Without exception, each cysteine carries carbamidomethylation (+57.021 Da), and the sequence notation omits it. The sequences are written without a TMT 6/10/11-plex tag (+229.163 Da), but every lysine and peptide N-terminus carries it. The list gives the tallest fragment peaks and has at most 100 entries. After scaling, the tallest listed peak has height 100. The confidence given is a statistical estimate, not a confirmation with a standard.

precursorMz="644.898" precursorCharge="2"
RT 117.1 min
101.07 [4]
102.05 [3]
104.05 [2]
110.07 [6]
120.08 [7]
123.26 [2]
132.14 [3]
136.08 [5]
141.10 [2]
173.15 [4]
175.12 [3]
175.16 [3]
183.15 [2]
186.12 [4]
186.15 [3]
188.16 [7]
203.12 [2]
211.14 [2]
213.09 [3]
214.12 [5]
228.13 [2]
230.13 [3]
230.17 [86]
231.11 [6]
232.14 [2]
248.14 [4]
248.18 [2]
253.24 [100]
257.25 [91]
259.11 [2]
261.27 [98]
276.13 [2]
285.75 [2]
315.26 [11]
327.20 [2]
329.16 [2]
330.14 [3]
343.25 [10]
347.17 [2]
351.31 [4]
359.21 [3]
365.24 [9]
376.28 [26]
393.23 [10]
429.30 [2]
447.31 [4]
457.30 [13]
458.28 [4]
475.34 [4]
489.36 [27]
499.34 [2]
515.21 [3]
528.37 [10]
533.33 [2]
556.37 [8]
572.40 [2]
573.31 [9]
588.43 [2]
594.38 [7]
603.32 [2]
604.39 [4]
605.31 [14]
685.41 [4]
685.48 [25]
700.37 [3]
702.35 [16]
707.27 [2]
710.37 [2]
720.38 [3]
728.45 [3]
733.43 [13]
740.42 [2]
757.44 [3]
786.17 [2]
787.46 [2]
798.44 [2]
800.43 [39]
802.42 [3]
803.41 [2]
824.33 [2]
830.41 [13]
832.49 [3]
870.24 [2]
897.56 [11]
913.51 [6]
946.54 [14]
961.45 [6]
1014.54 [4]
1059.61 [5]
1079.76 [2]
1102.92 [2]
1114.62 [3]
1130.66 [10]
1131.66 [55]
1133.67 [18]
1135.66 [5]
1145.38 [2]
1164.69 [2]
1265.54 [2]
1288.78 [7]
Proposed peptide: LNVEDIK
Probability: 98%
Molecular formula: C52[13C]8H103N11[15N]2O17
Intensity explained: 29%
Backbone bonds with an ion: 6 of 6
Precursor neutral mass: 1287.781 Da
Order not shown by the fragments: none
Identified fragments: 376.28: y_1; 489.36: y_2; 604.39: y_3; 733.43: y_4; 832.49: y_5; 946.54: y_6; 343.25: b_1; 457.30: b_2; 556.37: b_3; 685.41: b_4; 800.43: b_5; 913.51: b_6; 315.26: a_1; 429.30: a_2; 528.37: a_3; 102.05: E immonium; 230.17: intact tag

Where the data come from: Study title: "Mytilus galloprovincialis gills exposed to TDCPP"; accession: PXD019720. Species: Mytilus galloprovincialis. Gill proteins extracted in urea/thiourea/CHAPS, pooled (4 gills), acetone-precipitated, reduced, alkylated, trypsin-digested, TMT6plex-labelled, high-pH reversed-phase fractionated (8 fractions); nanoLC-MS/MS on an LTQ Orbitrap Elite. Protein digestion was performed with trypsin. These spectra were measured on LTQ Orbitrap Elite.